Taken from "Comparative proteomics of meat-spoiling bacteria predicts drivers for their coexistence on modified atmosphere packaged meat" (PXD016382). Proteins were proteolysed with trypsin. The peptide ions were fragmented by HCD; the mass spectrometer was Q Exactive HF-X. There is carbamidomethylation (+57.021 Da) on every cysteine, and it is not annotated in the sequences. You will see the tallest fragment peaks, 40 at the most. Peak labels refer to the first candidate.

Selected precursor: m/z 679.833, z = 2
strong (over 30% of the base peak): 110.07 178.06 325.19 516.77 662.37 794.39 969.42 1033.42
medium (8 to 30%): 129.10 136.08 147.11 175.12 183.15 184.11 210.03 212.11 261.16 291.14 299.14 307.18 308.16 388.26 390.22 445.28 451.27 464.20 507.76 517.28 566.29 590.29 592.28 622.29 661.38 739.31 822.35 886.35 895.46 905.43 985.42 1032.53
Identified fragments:
110.07 → Imm-H
129.10 → y1-H2O
136.08 → Imm-Y
147.11 → y1
261.16 → y2
299.14 → a2
445.28 → y4
464.20 → b3
507.76 → y9-H2O²⁺
516.77 → y9²⁺
895.46 → y8
985.42 → b8
1032.53 → y9
Assignment: YYHSTFDAINK - very strong, 99%
Modifications: none
Matched intensity: 28%
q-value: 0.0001
Source protein: Acyl-CoA synthetase (RAK27_14900, A0AAW9JZ88)
Protein's organism: Carnobacterium maltaromaticum
Observed mass: 1357.651 Da
Probable second peptide in the scan: NPIFM[Oxidation]M[Oxidation]SDSGAR/2 at m/z 679.31, with y1 175.12, b2 212.11, b3 325.19, y4 390.22, y6 592.28, y7 739.31, y8 886.35, y9 1033.42